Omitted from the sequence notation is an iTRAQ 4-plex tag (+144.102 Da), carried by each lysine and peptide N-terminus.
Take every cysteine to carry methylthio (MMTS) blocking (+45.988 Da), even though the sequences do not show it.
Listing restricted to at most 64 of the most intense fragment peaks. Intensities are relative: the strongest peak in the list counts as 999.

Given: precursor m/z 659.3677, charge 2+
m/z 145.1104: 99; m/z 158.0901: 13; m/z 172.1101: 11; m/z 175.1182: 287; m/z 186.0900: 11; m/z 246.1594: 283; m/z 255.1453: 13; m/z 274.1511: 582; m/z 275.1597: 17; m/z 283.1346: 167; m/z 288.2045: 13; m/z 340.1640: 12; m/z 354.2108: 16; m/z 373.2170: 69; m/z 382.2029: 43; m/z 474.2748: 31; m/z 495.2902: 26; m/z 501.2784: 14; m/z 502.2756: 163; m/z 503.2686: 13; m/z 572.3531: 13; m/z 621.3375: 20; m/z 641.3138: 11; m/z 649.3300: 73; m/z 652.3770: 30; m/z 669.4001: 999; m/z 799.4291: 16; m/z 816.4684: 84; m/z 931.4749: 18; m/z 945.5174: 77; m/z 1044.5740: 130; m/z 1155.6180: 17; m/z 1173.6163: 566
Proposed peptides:
#1 EVEFPGQVLR: 0.99
Elemental formula: C57[13C]3H96N15[15N]O17
Precursor mass error: -0.1 ppm
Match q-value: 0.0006
Protein match: 23 kDa subunit of oxygen evolving system of photosystem II (COLO4_29888, A0A1R3HCQ1)
Residues: 99-108
Observed mass: 1316.721 Da
Residues the ladder does not order: G6-Q7
Peak labels: y6 (669.4001); b1 (274.1511); y1 (175.1182); a1 (246.1594); PGQ internal (283.1346); b3 (502.2756); y9 (1044.5740); tag ion (145.1104); y7 (816.4684); y8 (945.5174); b4 (649.3300); b2 (373.2170); PGQV internal (382.2029); a3 (474.2748); y6-NH3 (652.3770); PGQVL internal (495.2902); a4 (621.3375); b7 (931.4749); b1 iso1 (275.1597); y7-NH3 (799.4291); y1-NH3 (158.0901); y2 (288.2045); y5 (572.3531); GQ internal (186.0900)

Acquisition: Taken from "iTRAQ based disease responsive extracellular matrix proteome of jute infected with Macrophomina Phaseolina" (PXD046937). Material from Corchorus olitorius was analysed. Conditions of this sample: run type: fraction series; material: seedling extracellular matrix; extract: CaCl2-extracted cell wall proteins; itraq mix: uninfected control (114), Macrophomina phaseolina infected 24 h (115), 48 h (116), 96 h (117); fraction: SCX fraction 5. Protease used: trypsin. Spectra were acquired on TripleTOF 6600.